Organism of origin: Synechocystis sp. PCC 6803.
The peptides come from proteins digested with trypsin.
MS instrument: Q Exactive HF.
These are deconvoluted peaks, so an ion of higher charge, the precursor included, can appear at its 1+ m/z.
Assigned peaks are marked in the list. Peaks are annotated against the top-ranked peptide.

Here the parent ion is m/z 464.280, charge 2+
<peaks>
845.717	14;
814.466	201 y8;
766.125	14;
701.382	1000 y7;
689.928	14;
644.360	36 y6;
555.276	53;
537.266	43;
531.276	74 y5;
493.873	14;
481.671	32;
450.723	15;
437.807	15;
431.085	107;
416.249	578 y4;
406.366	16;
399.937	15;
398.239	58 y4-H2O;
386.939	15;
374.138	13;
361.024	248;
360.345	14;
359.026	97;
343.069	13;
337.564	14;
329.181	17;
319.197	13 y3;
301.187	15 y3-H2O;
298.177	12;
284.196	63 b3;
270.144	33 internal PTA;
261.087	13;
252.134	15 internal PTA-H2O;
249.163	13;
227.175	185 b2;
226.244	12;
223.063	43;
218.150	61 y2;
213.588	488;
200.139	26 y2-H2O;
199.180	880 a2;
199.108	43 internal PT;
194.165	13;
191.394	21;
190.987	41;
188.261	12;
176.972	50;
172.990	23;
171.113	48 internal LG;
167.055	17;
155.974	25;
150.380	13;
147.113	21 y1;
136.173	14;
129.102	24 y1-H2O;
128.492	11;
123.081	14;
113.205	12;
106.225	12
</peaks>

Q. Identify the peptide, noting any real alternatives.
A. LLGIDPTAK
Estimated probability: 0.99
Close rivals: nothing close

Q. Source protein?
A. Carboxysome assembly protein CcmM (ccmM, P72758), residues 668 to 676.

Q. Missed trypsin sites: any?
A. Missed sites: 0.